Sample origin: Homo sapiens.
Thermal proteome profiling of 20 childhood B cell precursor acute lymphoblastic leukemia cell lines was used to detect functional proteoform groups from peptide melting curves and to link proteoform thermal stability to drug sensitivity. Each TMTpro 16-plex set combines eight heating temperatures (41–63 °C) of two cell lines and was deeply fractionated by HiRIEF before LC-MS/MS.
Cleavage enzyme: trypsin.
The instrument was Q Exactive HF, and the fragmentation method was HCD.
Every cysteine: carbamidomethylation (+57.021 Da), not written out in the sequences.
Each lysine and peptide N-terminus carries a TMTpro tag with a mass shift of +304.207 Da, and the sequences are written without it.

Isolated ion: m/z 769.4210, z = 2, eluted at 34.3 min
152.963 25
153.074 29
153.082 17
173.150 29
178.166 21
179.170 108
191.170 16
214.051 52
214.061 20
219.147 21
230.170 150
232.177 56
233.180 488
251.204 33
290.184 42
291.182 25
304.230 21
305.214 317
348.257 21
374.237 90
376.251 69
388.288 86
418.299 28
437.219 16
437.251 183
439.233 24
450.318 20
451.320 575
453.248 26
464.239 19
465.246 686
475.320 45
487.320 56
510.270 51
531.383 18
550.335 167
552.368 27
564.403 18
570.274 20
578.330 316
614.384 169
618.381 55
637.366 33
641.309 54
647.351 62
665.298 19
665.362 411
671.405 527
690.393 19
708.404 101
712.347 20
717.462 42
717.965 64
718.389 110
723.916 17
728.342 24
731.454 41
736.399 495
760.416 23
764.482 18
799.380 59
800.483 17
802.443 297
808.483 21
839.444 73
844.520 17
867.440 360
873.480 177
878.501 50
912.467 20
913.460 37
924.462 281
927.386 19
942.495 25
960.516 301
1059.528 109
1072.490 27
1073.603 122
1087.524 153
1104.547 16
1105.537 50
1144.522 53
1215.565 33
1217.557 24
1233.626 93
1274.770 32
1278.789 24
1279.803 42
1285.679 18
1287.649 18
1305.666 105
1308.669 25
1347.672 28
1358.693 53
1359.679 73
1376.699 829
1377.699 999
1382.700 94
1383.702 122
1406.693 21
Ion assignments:
mz,ion
451.320,y1
614.384,y2
671.405,y3
802.443,y4
873.480,y5
960.516,y6
1073.603,y7
465.246,b1
578.330,b2
665.362,b3
736.399,b4
867.440,b5
924.462,b6
1087.524,b7
647.351,b3-H2O
718.389,b4-H2O
550.335,a2
637.366,a3
708.404,a4
839.444,a5
1059.528,a7
760.416,precursor-H2O++
305.214,intact tag
Best candidate: CISAMGYK
Confidence: 0.99
Mods: only the fixed ones | Molecular formula: C55[13C]14H114N12[15N]4O18S2 | Calculated mass: 1536.8290 Da | Matched intensity: 52% | Bond coverage: 7 of 7 | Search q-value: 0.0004 | Species: Homo sapiens | Neutral mass: 1536.827 Da